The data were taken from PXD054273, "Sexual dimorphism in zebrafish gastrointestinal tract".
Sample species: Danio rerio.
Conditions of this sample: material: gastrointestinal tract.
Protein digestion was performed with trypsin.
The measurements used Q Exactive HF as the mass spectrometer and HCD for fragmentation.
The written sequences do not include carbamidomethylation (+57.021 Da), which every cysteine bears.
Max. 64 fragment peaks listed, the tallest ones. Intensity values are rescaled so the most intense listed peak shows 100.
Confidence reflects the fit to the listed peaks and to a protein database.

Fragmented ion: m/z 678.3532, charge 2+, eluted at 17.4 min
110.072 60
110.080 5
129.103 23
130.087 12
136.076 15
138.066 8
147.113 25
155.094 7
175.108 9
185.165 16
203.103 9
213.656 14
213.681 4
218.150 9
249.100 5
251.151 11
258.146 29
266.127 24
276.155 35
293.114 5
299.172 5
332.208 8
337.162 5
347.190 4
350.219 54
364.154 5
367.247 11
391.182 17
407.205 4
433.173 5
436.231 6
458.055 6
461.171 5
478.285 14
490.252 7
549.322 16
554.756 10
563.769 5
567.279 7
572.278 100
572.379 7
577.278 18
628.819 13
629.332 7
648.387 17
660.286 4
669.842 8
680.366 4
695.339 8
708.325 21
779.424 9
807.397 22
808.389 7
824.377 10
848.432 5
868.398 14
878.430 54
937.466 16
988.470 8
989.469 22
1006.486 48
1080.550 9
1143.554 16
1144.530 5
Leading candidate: VLHQAVMSVDEK
Confidence: 99%
Elemental formula: C58H98N16O19S
Calculated monoisotopic mass: 1354.6915 Da
Explained intensity: 76%
Cleavages seen: 11 of 11
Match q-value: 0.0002
Residues the ladder does not order: none
Fragment annotation:
m/z 110.072: immonium H
m/z 129.103: y(1)-H2O
m/z 130.087: y(1)-NH3
m/z 147.113: y(1)
m/z 185.165: a(2)
m/z 251.151: int(LH)
m/z 258.146: y(2)-H2O
m/z 266.127: int(HQ)
m/z 276.155: y(2)
m/z 299.172: int(QAV)
m/z 332.208: b(3)-H2O
m/z 337.162: int(HQA)
m/z 350.219: b(3)
m/z 391.182: y(3)
m/z 433.173: int(MSVD)
m/z 436.231: int(HQAV)
m/z 478.285: b(4)
m/z 490.252: y(4)
m/z 549.322: b(5)
m/z 563.769: y(10)-NH3^2
m/z 572.278: y(10)^2
m/z 577.278: y(5)
m/z 628.819: y(11)^2
m/z 648.387: b(6)
m/z 669.842: parent-NH3^2
m/z 708.325: y(6)
m/z 779.424: b(7)
m/z 807.397: y(7)
m/z 878.430: y(8)
m/z 988.470: y(9)-H2O
m/z 989.469: y(9)-NH3
m/z 1006.486: y(9)
m/z 1080.550: b(10)
m/z 1143.554: y(10)